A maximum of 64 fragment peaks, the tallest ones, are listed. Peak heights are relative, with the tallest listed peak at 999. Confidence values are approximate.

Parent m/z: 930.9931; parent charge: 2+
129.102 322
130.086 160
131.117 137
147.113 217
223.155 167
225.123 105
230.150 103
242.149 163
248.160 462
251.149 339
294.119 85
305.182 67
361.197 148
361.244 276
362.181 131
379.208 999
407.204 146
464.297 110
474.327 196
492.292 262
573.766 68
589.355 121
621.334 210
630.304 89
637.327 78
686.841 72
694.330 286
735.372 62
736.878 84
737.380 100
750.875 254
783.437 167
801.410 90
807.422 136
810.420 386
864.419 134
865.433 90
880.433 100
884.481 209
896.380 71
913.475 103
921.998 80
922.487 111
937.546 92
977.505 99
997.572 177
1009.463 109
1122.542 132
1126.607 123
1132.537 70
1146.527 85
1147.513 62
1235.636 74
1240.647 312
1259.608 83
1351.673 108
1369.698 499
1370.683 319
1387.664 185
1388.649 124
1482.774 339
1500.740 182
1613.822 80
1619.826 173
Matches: {"LQHLENELTH[Carbamidomethyl]DIITK": "85%"}
Modifications: carbamidomethylation on H10; Bond coverage: 13 of 14; Organism: Homo sapiens; Measured neutral mass: 1859.972 Da
Peak assignments: {"379.208": "b3", "1369.698": "y11", "248.160": "y2", "810.420": "y13^2+", "251.149": "internal-HL", "1482.774": "y12", "129.102": "y1-18", "1240.647": "y10", "694.330": "b11^2+", "361.244": "y3", "492.292": "b4", "750.875": "b12^2+", "147.113": "y1", "621.334": "b5", "884.481": "y7", "474.327": "y4", "1387.664": "b11", "1500.740": "b12", "997.572": "y8", "1619.826": "y13", "223.155": "internal-HL-28", "783.437": "y6", "242.149": "b2", "130.086": "y1-17", "361.197": "b3-18", "807.422": "b13^2+", "864.419": "b7", "362.181": "b3-17", "1126.607": "y9", "589.355": "y5", "922.487": "precursor-17^2+", "464.297": "a4", "1351.673": "y11-18", "225.123": "b2-17", "230.150": "y2-18", "977.505": "b8", "801.410": "y13-18^2+", "1613.822": "b13", "921.998": "precursor-18^2+", "735.372": "b6"}

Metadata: Source species: Homo sapiens. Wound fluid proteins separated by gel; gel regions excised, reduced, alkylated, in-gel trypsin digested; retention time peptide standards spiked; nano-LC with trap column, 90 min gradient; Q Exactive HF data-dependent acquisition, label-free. Sample conditions: material: wound fluid; clinical group: fingertip amputation wound; treatment: silicone finger cap. Cleaved with trypsin. The spectra were recorded on Q Exactive HF.